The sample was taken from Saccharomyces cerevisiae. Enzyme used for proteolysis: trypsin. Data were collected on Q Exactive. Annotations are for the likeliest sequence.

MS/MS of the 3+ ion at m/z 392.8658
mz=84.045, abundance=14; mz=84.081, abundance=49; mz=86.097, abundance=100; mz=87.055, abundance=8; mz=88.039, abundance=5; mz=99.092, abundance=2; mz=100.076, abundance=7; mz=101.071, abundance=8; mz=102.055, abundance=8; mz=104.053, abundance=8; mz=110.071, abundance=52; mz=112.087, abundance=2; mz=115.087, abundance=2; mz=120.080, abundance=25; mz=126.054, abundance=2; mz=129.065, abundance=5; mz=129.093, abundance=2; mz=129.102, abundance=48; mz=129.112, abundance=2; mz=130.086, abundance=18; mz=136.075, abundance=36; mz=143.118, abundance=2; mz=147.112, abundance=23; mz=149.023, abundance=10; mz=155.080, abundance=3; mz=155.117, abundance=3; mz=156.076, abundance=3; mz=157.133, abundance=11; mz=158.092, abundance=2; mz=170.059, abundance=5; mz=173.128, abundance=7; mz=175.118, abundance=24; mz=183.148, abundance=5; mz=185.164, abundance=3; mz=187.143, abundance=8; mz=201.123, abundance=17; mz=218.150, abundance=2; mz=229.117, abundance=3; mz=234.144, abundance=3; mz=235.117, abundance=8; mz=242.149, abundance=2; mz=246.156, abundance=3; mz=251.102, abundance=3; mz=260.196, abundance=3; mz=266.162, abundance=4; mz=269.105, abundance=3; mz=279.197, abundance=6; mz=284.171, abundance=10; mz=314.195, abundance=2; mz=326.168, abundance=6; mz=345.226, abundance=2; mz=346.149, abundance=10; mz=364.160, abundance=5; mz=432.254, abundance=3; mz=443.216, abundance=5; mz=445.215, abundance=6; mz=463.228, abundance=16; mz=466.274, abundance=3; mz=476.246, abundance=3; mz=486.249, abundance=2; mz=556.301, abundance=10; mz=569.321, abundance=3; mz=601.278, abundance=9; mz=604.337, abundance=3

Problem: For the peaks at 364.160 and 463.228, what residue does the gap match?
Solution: Observed difference: 99.068. Matching residue: valine (V). Residue mass: 99.068.

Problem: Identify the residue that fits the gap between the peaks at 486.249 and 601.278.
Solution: Peak-to-peak difference 115.029; matches aspartate (D), residue mass 115.027.

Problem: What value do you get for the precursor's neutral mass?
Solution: Mass (neutral) 1175.576 Da, computed as (m/z − 1.00728) × 3.

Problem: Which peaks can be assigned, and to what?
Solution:
84.045 → immonium E-H2O
84.081 → immonium K-NH3
86.097 → immonium L/I
88.039 → immonium D
102.055 → immonium E
104.053 → immonium M
110.071 → immonium H
129.102 → y1-H2O
130.086 → y1-NH3
147.112 → y1
201.123 → int EV-CO
229.117 → int EV
235.117 → b2
266.162 → y2-H2O
269.105 → int MH
284.171 → y2
326.168 → int PEV
346.149 → b3-H2O
364.160 → b3
445.215 → b4-H2O
463.228 → b4
486.249 → y4
601.278 → y5

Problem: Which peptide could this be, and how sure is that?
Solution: HPEVLDAMHK - near certain, 99%

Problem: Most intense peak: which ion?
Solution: The ion immonium L/I accounts for m/z 86.097: the immonium ion of leucine or isoleucine.